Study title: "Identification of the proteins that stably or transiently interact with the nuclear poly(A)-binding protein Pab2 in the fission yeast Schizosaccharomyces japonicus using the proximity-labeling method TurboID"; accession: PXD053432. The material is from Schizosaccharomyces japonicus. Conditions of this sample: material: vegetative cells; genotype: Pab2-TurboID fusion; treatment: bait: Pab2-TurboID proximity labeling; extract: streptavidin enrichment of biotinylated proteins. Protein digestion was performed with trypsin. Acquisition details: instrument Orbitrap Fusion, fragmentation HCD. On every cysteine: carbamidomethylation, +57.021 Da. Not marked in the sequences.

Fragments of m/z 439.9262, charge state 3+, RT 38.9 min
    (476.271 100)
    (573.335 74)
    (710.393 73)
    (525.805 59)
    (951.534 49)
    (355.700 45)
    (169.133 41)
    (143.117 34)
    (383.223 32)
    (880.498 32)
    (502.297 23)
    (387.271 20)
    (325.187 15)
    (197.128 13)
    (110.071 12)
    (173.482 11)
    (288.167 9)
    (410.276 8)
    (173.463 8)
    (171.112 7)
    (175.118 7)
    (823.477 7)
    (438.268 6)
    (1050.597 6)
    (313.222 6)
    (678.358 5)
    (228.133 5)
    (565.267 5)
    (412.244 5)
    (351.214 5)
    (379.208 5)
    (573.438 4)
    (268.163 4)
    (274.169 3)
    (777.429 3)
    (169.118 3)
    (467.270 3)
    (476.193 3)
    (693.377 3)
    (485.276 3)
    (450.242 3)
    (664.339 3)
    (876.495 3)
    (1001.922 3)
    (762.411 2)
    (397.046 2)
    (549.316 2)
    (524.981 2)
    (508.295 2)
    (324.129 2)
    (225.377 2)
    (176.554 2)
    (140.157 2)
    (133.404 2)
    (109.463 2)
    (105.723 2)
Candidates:
* GLPVAGIHADLVR | 99%
Modified residues: none
Chemical formula: C59H100N18O16
Precursor mass error: +0.2 ppm
Intensity explained: 87%
Cleavages seen: 10 of 12
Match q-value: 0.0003
Residues whose order the peaks leave open: G1-L2, L11-V12
Identified fragments:
y1: 175.118
y3: 387.271
y4: 502.297
y5: 573.335
y6: 710.393
y6^2: 355.700
y7: 823.477
y7^2: 412.244
y8: 880.498
y9: 951.534
y9^2: 476.271
y10: 1050.597
y10^2: 525.805
y11^3: 383.223
b2: 171.112
b3: 268.163
b5: 438.268
y9-18^2: 467.270
a2: 143.117
a5: 410.276
int. PV-28: 169.133
int. PV: 197.128
int. VAG: 228.133
int. HAD: 324.129
int. PVAG: 325.187
int. AGIH: 379.208
imm H: 110.071